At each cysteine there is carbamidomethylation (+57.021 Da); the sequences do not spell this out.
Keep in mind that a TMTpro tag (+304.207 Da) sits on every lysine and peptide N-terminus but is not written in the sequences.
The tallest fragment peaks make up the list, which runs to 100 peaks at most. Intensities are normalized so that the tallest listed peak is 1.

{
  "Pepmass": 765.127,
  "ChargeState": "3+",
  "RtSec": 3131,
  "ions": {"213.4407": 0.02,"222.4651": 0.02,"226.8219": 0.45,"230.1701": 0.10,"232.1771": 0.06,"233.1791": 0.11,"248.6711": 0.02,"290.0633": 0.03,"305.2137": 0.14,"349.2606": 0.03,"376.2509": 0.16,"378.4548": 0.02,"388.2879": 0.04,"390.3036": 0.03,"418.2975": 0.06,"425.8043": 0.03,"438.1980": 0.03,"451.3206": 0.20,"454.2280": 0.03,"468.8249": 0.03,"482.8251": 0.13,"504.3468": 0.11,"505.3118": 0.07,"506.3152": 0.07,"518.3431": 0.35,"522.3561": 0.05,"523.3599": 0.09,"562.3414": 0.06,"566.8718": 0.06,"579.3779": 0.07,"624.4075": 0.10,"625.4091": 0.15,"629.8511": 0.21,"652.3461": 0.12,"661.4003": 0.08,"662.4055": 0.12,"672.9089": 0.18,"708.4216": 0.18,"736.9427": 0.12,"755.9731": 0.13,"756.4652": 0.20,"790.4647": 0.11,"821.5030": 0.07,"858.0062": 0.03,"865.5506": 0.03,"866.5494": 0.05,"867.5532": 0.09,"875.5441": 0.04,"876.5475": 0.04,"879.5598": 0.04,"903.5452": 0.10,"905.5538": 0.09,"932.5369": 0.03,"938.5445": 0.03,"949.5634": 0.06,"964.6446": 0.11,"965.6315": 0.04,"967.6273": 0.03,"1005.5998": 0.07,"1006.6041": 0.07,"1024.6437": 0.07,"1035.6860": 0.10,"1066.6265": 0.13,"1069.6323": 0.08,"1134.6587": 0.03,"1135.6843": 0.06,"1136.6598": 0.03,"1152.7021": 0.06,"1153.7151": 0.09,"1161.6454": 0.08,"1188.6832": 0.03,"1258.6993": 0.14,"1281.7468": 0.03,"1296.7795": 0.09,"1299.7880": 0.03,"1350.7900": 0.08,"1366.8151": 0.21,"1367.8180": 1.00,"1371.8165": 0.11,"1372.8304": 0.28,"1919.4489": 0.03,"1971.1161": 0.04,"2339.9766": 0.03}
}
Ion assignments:
* 305.2137 = cleaved tag
* 390.3036 = a(1)+
* 418.2975 = b(1)+
* 425.8043 = b(2)++
* 438.1980 = int. PPDQ
* 451.3206 = y(1)+
* 454.2280 = int. PDQI
* 482.8251 = b(3)++
* 518.3431 = b(4)++
* 566.8718 = b(5)++
* 579.3779 = y(2)+
* 629.8511 = y(8)++
* 672.9089 = b(7)++
* 708.4216 = y(3)+
* 736.9427 = b(8)++
* 821.5030 = y(4)+
* 858.0062 = b(10)++
* 932.5369 = y(5)-NH3+
* 938.5445 = y(11)++
* 949.5634 = y(5)+
* 964.6446 = b(3)+
* 1035.6860 = b(4)+
* 1161.6454 = y(7)+
* 1258.6993 = y(8)+
First choice: IKNAPPDQIEQK - secure, 99%
Formula: C84[13C]21H176N20[15N]6O29
Intensity explained: 30%
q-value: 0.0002
Source protein: ABC transporter ATP-binding protein (ssuB, Q6MJM5)
Protein positions: 106-117
Species: Bdellovibrio bacteriovorus
Measured neutral mass: 2292.359 Da

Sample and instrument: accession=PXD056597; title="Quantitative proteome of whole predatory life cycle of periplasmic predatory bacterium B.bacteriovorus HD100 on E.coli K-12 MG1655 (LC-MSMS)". In terms of species, the sample is from Bdellovibrio bacteriovorus HD100. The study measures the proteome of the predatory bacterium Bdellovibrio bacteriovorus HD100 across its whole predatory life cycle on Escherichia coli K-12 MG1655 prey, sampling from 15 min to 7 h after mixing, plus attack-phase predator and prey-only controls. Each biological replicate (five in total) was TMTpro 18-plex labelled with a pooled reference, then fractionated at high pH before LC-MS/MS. Digested with trypsin. Mass spectrometer used: Orbitrap Fusion Lumos.